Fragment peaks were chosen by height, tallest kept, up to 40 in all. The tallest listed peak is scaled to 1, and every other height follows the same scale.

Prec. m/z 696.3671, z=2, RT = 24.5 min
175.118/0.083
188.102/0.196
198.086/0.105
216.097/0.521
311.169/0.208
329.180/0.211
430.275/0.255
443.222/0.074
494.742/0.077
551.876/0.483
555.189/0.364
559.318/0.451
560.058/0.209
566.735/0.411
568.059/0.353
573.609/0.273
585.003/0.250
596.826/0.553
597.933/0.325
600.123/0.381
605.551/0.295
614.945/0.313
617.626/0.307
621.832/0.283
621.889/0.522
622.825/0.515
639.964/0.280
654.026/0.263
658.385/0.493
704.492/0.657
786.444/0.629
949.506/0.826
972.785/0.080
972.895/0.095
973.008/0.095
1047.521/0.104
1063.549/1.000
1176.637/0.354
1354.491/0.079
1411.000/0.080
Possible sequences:
1. NTLNYQVEAIAR | high
Chemical formula: C60H98N18O20 | Calculated monoisotopic mass: 1390.7205 Da | Precursor mass error: -0.6 ppm | Bonds covered: 8 of 11 | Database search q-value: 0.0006 | Stretches of unproven order: N1-T2, A9-A11
Ion assignments:
175.118 y1+
188.102 a2+
198.086 b2-H2O+
216.097 b2+
311.169 b3-H2O+
329.180 b3+
430.275 y4+
443.222 b4+
559.318 y5+
658.385 y6+
786.444 y7+
949.506 y8+
1063.549 y9+
1176.637 y10+

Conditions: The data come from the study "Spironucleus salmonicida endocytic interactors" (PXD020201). Biological source: Spironucleus salmonicida. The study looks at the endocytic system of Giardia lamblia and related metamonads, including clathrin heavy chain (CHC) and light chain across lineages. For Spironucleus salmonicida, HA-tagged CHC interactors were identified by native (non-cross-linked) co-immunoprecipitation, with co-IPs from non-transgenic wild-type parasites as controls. The proteins had been digested by trypsin. Spectra from Orbitrap Fusion Lumos.